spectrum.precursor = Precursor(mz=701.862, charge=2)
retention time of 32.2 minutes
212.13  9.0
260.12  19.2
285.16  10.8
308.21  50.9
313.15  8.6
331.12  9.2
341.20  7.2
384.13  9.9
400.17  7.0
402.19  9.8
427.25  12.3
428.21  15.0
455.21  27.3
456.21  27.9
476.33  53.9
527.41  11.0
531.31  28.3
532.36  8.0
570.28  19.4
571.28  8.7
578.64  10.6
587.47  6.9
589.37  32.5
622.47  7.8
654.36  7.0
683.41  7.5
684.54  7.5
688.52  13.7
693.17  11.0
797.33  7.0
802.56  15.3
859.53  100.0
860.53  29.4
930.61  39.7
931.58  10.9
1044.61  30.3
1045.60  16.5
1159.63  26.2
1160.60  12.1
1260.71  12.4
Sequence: AATDNAGNVISELK [99%]
Matched intensity: 68%
Cleavages seen: 10 of 13
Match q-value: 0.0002
Observed mass: 1401.709 Da
Identified fragments: 260.12: y2, 476.33: y4, 589.37: y5, 688.52: y6, 802.56: y7, 859.53: y8, 930.61: y9, 1044.61: y10, 1159.63: y11, 1260.71: y12, 341.20: b4-H2O, 455.21: b5-H2O, 456.21: b5-NH3, 527.41: b6-NH3, 797.33: b9-NH3, 331.12: a4, 693.17: p-H2O++, 860.53: y8 iso1, 931.58: y9 iso1, 1045.60: y10 iso1, 1160.60: y11 iso1

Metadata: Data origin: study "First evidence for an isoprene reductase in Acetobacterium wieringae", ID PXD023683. Experimental condition: organism: enrichment culture (Acetobacterium wieringae and Comamonas sp.); material: cells; medium: H2/bicarbonate minimal medium; treatment: no isoprene; time: 10 days. Protease used: trypsin. Which instrument and fragmentation? Orbitrap Fusion Lumos and HCD. The fragment scans are low resolution (about ±0.5 m/z).